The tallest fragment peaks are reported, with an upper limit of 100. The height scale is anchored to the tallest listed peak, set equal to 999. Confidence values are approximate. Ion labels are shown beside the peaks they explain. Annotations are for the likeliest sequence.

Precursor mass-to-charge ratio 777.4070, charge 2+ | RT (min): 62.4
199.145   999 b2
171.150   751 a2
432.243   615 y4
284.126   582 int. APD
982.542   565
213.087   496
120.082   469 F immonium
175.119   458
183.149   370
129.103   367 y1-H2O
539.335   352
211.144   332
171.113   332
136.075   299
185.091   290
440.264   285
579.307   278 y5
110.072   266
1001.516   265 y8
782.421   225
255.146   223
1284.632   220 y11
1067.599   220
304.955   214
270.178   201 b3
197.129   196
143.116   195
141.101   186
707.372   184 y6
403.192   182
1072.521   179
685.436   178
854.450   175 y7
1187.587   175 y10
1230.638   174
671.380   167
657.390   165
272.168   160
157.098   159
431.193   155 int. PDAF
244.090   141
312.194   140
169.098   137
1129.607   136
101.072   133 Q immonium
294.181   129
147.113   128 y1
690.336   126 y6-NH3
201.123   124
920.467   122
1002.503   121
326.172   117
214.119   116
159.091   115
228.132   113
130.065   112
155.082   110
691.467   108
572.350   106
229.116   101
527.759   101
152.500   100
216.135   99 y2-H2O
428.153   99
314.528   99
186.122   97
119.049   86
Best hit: VVAPDAFFQFPTSK
P(correct): 99%
Lower-ranked matches: nothing close
Error: +4.4 ppm
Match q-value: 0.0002
Taxon: Mycobacterium tuberculosis
Measured neutral mass: 1552.799 Da
Order not shown by the fragments: D5-A6, P11-S13

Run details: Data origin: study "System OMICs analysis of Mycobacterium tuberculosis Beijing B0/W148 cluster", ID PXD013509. Derived from Mycobacterium tuberculosis. Conditions of this sample: material: cells; medium: Middlebrook 7H9 with OADC; extract: whole-cell lysate, in-gel trypsin digest. Enzyme used for proteolysis: trypsin. The spectra were recorded on Q Exactive.